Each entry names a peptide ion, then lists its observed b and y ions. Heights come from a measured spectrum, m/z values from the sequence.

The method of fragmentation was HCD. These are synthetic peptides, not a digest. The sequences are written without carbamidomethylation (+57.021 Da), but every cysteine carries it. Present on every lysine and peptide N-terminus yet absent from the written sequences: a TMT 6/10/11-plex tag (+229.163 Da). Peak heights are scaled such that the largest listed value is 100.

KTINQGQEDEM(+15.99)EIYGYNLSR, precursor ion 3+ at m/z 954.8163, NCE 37
175.119 (I=30) (y1)
262.151 (I=10) (y2)
294.218 (I=9) (b1^2+)
344.742 (I=24) (b2^2+)
375.235 (I=5) (y3)
401.284 (I=25) (b3^2+)
458.305 (I=50) (b4^2+)
489.278 (I=16) (y4)
522.334 (I=37) (b5^2+)
550.845 (I=43) (b6^2+)
587.428 (I=21) (b1)
614.874 (I=49) (b7^2+)
652.341 (I=9) (y5)
679.396 (I=41) (b8^2+)
688.476 (I=17) (b2)
709.363 (I=55) (y6)
736.909 (I=100) (b9^2+)
801.430 (I=42) (b10^2+)
801.560 (I=9) (b3)
872.426 (I=77) (y7)
874.948 (I=5) (b11^2+)
915.603 (I=20) (b4)
939.469 (I=13) (b12^2+)
985.510 (I=30) (y8)
1043.661 (I=15) (b5)
1100.683 (I=10) (b6)
1114.553 (I=21) (y9)

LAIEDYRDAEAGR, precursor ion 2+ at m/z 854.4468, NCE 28
175.119 (I=20) (y1)
232.140 (I=5) (y2)
303.178 (I=58) (y3)
343.254 (I=18) (b1)
414.291 (I=20) (b2)
432.220 (I=2) (y4)
469.228 (I=20) (y8^2+)
503.257 (I=75) (y5)
526.741 (I=2) (y9^2+)
527.375 (I=10) (b3)
618.284 (I=12) (y6)
656.418 (I=22) (b4)
683.323 (I=2) (y12^2+)
703.362 (I=5) (b10^2+)
767.391 (I=15) (b12^2+)
771.445 (I=100) (b5)
934.508 (I=2) (b6)
937.449 (I=50) (y8)
1052.476 (I=8) (y9)
1090.609 (I=5) (b7)
1181.518 (I=2) (y10)
1205.636 (I=25) (b8)
1405.716 (I=10) (b10)

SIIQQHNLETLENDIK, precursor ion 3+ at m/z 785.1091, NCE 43
317.202 (I=44) (b1)
376.276 (I=73) (y1)
430.286 (I=100) (b2)
468.777 (I=36) (b6^2+)
489.360 (I=77) (y2)
525.798 (I=67) (b7^2+)
543.370 (I=99) (b3)
582.340 (I=12) (b8^2+)
604.387 (I=14) (y3)
646.862 (I=7) (b9^2+)
671.429 (I=85) (b4)
718.430 (I=19) (y4)
799.488 (I=74) (b5)
847.472 (I=14) (y5)
936.546 (I=3) (b6)
960.556 (I=6) (y6)
1061.604 (I=5) (y7)
1190.647 (I=3) (y8)
1303.731 (I=2) (y9)

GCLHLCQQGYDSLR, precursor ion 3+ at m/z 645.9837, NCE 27
175.119 (I=21) (y1)
288.203 (I=2) (y2)
349.186 (I=100) (b4^2+)
375.235 (I=32) (y3)
405.728 (I=34) (b5^2+)
447.222 (I=8) (b2)
483.736 (I=1) (y8^2+)
485.744 (I=34) (b6^2+)
490.262 (I=8) (y4)
549.773 (I=24) (b7^2+)
560.306 (I=27) (b3)
563.751 (I=7) (y9^2+)
613.802 (I=24) (b8^2+)
620.293 (I=9) (y10^2+)
642.313 (I=10) (b9^2+)
653.325 (I=8) (y5)
688.822 (I=5) (y11^2+)
697.365 (I=33) (b4)
710.347 (I=35) (y6)
723.845 (I=3) (b10^2+)
781.358 (I=18) (b11^2+)
810.449 (I=8) (b5)
824.874 (I=5) (b12^2+)
825.380 (I=4) (y13^2+)
838.405 (I=18) (y7)
966.464 (I=14) (y8)
1098.539 (I=1) (b7)
1126.495 (I=24) (y9)
1239.579 (I=8) (y10)

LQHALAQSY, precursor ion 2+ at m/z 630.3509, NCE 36
182.081 (I=11) (y1)
269.113 (I=7) (y2)
340.208 (I=100) (b4^2+)
343.254 (I=7) (b1)
396.750 (I=36) (b5^2+)
432.269 (I=19) (b6^2+)
471.313 (I=40) (b2)
496.298 (I=5) (b7^2+)
539.814 (I=1) (b8^2+)
608.372 (I=32) (b3)
679.409 (I=36) (b4)
792.493 (I=18) (b5)
863.530 (I=12) (b6)
991.589 (I=2) (b7)

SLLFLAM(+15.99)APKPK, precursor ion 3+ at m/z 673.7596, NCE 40
317.202 (I=33) (b1)
376.276 (I=11) (y1)
415.797 (I=2) (y3^2+)
430.286 (I=42) (b2)
464.323 (I=58) (y4^2+)
473.328 (I=100) (y2)
499.842 (I=19) (y5^2+)
543.370 (I=59) (b3)
573.359 (I=1) (y6^2+)
608.878 (I=1) (y7^2+)
665.420 (I=1) (y8^2+)
690.439 (I=66) (b4)
773.975 (I=1) (b10^2+)
803.523 (I=32) (b5)
830.586 (I=4) (y3)
874.560 (I=26) (b6)
927.639 (I=26) (y4)
998.676 (I=8) (y5)
1021.595 (I=2) (b7)
1092.632 (I=1) (b8)

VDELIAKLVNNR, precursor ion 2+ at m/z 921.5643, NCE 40
175.119 (I=33) (y1)
289.162 (I=13) (y2)
329.239 (I=37) (b1)
403.205 (I=15) (y3)
444.266 (I=100) (b2)
486.811 (I=3) (y6^2+)
502.273 (I=15) (y4)
522.330 (I=8) (y7^2+)
573.308 (I=74) (b3)
578.872 (I=4) (y8^2+)
614.389 (I=23) (b7^2+)
615.357 (I=17) (y5)
635.414 (I=6) (y9^2+)
670.931 (I=23) (b8^2+)
686.392 (I=61) (b4)
699.935 (I=22) (y10^2+)
720.466 (I=14) (b9^2+)
757.449 (I=4) (y11^2+)
777.487 (I=9) (b10^2+)
799.476 (I=38) (b5)
834.508 (I=9) (b11^2+)
870.513 (I=28) (b6)
972.615 (I=16) (y6)
1043.652 (I=37) (y7)
1156.736 (I=29) (y8)
1227.771 (I=17) (b7)
1269.820 (I=23) (y9)
1340.855 (I=11) (b8)
1398.863 (I=45) (y10)
1439.924 (I=3) (b9)
1513.890 (I=29) (y11)
1668.010 (I=20) (b11)

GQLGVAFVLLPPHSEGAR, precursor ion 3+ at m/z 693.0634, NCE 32
175.119 (I=1) (y1)
303.178 (I=3) (y3)
328.659 (I=8) (y6^2+)
377.186 (I=8) (y7^2+)
415.250 (I=1) (b2)
425.712 (I=57) (y8^2+)
482.254 (I=3) (y9^2+)
519.252 (I=3) (y5)
528.334 (I=1) (b3)
585.356 (I=5) (b4)
656.311 (I=3) (y6)
684.424 (I=12) (b5)
753.364 (I=15) (y7)
755.461 (I=38) (b6)
850.417 (I=100) (y8)
902.530 (I=31) (b7)
963.501 (I=12) (y9)
1001.598 (I=19) (b8)
1076.585 (I=8) (y10)
1114.682 (I=13) (b9)
1175.653 (I=2) (y11)
1227.766 (I=6) (b10)

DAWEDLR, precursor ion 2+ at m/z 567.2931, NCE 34
175.119 (I=9) (y1)
288.203 (I=100) (y2)
345.197 (I=5) (b1)
403.230 (I=2) (y3)
416.234 (I=3) (b2)
602.314 (I=2) (b3)
731.356 (I=2) (b4)
789.389 (I=2) (y6)
846.383 (I=21) (b5)